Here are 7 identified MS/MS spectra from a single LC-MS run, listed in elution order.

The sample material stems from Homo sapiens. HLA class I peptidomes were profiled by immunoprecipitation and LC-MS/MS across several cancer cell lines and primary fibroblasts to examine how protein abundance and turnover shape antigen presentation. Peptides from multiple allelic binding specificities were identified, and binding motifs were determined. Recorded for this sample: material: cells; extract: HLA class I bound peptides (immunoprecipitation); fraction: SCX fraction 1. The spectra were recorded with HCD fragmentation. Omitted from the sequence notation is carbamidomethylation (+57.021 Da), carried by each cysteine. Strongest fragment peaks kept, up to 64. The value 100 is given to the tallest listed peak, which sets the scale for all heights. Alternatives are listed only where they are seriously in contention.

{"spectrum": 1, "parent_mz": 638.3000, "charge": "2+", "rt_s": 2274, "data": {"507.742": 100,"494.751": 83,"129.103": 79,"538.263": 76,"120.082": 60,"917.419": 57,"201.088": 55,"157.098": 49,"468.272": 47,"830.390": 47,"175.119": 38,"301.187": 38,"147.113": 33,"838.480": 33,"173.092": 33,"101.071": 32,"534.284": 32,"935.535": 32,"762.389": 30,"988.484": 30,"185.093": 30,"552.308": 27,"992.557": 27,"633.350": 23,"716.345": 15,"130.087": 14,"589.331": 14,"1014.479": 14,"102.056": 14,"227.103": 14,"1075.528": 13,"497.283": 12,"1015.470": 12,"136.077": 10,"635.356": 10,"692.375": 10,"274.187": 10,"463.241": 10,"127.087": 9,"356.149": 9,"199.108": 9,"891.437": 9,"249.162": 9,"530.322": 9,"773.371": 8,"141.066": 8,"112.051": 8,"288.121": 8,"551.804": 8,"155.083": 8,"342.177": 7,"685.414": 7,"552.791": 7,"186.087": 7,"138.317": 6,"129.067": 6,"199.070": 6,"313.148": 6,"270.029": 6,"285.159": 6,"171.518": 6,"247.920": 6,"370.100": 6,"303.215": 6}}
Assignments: 102.056 -> immonium E; 129.103 -> y1-H2O; 130.087 -> y1-NH3; 147.113 -> y1; 173.092 -> a2; 201.088 -> b2; 288.121 -> b3; 303.215 -> y2; 463.241 -> y3; 494.751 -> y8++; 534.284 -> y4; 538.263 -> y9++; 633.350 -> y5; 762.389 -> y6; 891.437 -> y7; 988.484 -> y8; 1075.528 -> y9
Call: AESPEEVACRK [99%]
Protein's organism: Homo sapiens

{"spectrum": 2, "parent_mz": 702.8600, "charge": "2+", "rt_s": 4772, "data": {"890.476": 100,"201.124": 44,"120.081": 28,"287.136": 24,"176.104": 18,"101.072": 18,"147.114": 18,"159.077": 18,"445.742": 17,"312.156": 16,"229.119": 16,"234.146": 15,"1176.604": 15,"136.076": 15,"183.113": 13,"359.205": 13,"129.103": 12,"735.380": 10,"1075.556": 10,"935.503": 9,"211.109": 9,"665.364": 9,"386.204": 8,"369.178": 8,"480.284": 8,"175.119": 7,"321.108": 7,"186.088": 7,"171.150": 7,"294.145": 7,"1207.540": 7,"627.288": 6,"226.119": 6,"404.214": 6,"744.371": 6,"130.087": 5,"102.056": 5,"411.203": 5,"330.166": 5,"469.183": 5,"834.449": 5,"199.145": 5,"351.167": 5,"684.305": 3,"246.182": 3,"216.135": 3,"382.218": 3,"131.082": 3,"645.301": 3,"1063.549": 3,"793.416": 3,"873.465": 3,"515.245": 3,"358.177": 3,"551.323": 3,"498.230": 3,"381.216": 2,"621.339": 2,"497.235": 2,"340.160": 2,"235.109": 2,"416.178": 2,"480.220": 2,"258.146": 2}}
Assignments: 101.072 -> immonium Q; 102.056 -> a1; 120.081 -> immonium F; 129.103 -> y1-H2O; 130.087 -> y1-NH3; 131.082 -> TG-CO internal; 147.114 -> y1; 159.077 -> TG internal; 186.088 -> GQ internal; 201.124 -> a2; 211.109 -> b2-H2O; 226.119 -> QP internal; 229.119 -> b2; 235.109 -> SF internal; 246.182 -> y2; 258.146 -> VTG internal; 287.136 -> TGQ internal; 312.156 -> b3-H2O; 330.166 -> b3; 340.160 -> PQN internal; 369.178 -> b4-H2O; 386.204 -> VTGQ internal; 411.203 -> GQPQ internal; 445.742 -> y8++; 480.284 -> y4; 497.235 -> b5-H2O; 498.230 -> PQNAS internal; 515.245 -> b5; 551.323 -> y5; 645.301 -> PQNASF internal; 665.364 -> y6; 793.416 -> y7; 890.476 -> y8; 1075.556 -> y10; 1176.604 -> y11
Call: Q(deam)VTGQPQNASFVK [99%]
Protein's organism: Homo sapiens

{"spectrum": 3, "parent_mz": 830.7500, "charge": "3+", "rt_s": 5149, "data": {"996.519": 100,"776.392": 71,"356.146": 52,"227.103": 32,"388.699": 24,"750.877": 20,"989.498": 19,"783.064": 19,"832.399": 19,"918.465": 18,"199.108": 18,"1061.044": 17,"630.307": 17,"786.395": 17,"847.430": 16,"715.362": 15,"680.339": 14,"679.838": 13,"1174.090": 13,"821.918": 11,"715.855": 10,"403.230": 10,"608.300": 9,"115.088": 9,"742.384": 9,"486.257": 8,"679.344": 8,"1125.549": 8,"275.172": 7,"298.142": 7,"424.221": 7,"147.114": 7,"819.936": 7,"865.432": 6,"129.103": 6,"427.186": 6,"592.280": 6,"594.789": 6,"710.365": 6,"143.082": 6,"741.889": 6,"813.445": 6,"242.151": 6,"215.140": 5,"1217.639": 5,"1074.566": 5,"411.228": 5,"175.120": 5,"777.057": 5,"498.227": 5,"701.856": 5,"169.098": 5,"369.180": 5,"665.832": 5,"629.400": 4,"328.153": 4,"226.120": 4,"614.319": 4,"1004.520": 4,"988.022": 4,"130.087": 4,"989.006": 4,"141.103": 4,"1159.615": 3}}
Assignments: 115.088 -> a2; 141.103 -> AP-CO internal; 143.082 -> b2; 169.098 -> AP internal; 175.120 -> y1; 199.108 -> PE-CO internal; 226.120 -> PQ internal; 227.103 -> PE internal; 242.151 -> AVA internal; 298.142 -> APE internal; 356.146 -> PEE internal; 369.180 -> b4; 388.699 -> y8++; 424.221 -> y9++; 427.186 -> APEE internal; 486.257 -> y11-H2O++; 498.227 -> b5; 608.300 -> y6; 665.832 -> b12++; 679.344 -> y7; 741.889 -> y16++; 742.384 -> y16++ isotope; 750.877 -> b14++; 776.392 -> y8; 783.064 -> y23+++; 786.395 -> b15++; 819.936 -> y17++; 821.918 -> b16++; 847.430 -> y9; 918.465 -> y10; 988.022 -> y20-NH3++; 989.498 -> y11; 996.519 -> y20++; 1061.044 -> y21++; 1125.549 -> y22++; 1159.615 -> y13; 1174.090 -> y23++
Call: AAPEEPQQRPPEAVAAAPAGTTSSR picked at isotope +1 [90%]
Protein's organism: Homo sapiens

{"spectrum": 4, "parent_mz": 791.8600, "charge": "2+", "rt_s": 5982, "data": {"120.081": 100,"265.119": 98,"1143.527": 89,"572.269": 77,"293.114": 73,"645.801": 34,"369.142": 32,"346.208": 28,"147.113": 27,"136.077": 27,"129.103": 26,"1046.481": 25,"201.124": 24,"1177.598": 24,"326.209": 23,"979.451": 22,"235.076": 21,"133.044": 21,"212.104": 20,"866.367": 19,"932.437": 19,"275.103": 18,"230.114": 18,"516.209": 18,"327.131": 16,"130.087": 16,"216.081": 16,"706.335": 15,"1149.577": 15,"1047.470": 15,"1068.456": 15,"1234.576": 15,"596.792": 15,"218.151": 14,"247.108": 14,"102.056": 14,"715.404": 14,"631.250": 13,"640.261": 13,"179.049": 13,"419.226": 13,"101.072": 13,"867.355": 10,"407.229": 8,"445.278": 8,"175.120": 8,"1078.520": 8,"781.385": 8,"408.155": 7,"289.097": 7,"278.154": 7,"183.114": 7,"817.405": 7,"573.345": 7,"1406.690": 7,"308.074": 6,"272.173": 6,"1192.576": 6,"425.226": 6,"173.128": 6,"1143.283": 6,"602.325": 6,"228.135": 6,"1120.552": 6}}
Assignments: 101.072 -> immonium Q; 102.056 -> a1; 120.081 -> immonium F; 129.103 -> y1-H2O; 130.087 -> y1-NH3; 136.077 -> immonium Y; 147.113 -> y1; 201.124 -> y2-NH3; 212.104 -> PN internal; 218.151 -> y2; 228.135 -> QV internal; 265.119 -> a2; 275.103 -> b2-H2O; 293.114 -> b2; 327.131 -> PND internal; 346.208 -> y4; 445.278 -> y5; 572.269 -> y11++; 573.345 -> y6; 645.801 -> y12++; 817.405 -> y8; 932.437 -> y9; 1046.481 -> y10; 1143.527 -> y11
Call: Q(deam)YFPNDEDQVGAAK [98%]
Protein's organism: Homo sapiens

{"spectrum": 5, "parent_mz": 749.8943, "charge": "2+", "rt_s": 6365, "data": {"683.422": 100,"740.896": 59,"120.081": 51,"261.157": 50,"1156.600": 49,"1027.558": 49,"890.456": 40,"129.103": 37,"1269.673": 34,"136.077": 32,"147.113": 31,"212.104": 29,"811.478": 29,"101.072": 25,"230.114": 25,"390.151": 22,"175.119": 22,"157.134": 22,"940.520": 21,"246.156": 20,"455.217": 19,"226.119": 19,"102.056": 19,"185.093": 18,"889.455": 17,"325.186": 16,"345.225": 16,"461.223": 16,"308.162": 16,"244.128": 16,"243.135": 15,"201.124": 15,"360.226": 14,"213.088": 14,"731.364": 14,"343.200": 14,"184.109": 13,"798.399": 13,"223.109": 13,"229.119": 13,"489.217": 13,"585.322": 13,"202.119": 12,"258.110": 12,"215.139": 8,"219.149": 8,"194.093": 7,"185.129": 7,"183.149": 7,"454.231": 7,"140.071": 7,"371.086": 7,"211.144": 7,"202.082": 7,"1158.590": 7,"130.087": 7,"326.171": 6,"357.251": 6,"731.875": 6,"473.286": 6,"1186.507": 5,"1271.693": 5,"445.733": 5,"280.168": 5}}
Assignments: 101.072 -> a1; 102.056 -> immonium E; 175.119 -> y1; 183.149 -> PL-CO internal; 202.119 -> a2; 211.144 -> PL internal; 212.104 -> b2-H2O; 213.088 -> b2-NH3; 215.139 -> TL internal; 226.119 -> QP internal; 230.114 -> b2; 243.135 -> LQ(deam) internal; 246.156 -> y2; 258.110 -> EQ internal; 325.186 -> b3-H2O; 326.171 -> b3-NH3; 343.200 -> b3; 345.225 -> y3; 454.231 -> b4-H2O; 455.217 -> b4-NH3; 473.286 -> y4; 683.422 -> y6; 740.896 -> p-H2O++; 811.478 -> y7; 940.520 -> y8; 1027.558 -> y9; 1156.600 -> y10; 1269.673 -> y11
Call: QTLQ(deam)SEQPLQVAR [99%]
Protein's organism: Homo sapiens

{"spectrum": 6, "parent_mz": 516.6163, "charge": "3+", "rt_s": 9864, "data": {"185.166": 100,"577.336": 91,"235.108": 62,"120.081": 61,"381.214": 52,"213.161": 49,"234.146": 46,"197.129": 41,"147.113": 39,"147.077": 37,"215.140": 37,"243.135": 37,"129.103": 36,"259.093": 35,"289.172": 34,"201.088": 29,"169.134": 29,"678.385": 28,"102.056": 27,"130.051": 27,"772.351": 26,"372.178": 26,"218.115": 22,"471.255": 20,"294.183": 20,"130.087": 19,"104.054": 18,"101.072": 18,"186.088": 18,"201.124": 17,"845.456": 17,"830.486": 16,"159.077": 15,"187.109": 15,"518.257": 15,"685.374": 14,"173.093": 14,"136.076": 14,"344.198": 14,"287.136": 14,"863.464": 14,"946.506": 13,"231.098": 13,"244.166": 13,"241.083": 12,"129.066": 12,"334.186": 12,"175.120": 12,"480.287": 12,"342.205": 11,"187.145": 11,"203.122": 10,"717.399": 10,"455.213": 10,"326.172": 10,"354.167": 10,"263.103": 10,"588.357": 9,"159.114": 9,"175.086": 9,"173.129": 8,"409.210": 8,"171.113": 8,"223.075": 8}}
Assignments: 101.072 -> immonium Q; 102.056 -> immonium E; 120.081 -> immonium F; 129.103 -> y1-H2O; 130.087 -> y1-NH3; 147.113 -> y1; 185.166 -> a2; 213.161 -> b2; 234.146 -> y2; 287.136 -> TGQ internal; 289.172 -> y5++; 342.205 -> b3; 344.198 -> PVF internal; 354.167 -> LEQ(deam)-H2O internal; 372.178 -> LEQ(deam) internal; 381.214 -> y3; 480.287 -> y4; 577.336 -> y5; 678.385 -> y6; 685.374 -> b6; 845.456 -> y8-H2O; 863.464 -> y8; 946.506 -> y9-H2O
Call: VLEQ(deam)LTGQTPVFSK [98%]
Protein's organism: Homo sapiens

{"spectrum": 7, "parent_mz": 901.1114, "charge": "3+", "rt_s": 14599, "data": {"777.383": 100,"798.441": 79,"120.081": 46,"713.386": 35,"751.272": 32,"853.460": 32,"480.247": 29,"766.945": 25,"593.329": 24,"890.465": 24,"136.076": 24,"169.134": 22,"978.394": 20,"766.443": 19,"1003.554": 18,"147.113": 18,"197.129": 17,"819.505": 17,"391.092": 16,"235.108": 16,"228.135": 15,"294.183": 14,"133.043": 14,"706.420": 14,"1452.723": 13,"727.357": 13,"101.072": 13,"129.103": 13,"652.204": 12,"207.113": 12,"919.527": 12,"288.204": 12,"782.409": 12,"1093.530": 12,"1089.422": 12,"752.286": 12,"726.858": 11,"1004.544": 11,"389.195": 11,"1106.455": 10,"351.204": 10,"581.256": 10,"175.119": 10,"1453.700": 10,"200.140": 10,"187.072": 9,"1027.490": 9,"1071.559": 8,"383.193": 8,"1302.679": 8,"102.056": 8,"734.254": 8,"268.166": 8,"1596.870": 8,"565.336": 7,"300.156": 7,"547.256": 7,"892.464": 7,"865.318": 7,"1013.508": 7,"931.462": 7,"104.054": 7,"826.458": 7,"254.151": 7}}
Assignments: 101.072 -> immonium Q; 102.056 -> immonium E; 104.054 -> immonium M; 120.081 -> immonium F; 129.103 -> y1-H2O; 133.043 -> immonium C(cam); 147.113 -> y1; 169.134 -> PV-CO internal; 187.072 -> GE internal; 197.129 -> PV internal; 200.140 -> NI-CO internal; 228.135 -> NI internal; 254.151 -> PVG internal; 268.166 -> PVA internal; 294.183 -> PPV internal; 300.156 -> GEL internal; 351.204 -> PPVG internal; 383.193 -> PVGE internal; 389.195 -> y7++; 391.092 -> b3; 480.247 -> PPVGE internal; 581.256 -> y5; 593.329 -> PPVGEL internal; 652.204 -> b5; 713.386 -> y7-CH4SO; 734.254 -> b6-NH3; 751.272 -> b6; 766.443 -> y15-CH4SO++; 766.945 -> y15-CH4SO++ isotope; 777.383 -> y7; 798.441 -> y15++; 853.460 -> y16-H2O++; 865.318 -> b7; 890.465 -> y8; 978.394 -> b8; 1003.554 -> y9; 1089.422 -> b9-NH3; 1106.455 -> b9
Call: DDCFNVNIQPPVGELLLPVAM(ox)SEK [99%]
Protein's organism: Homo sapiens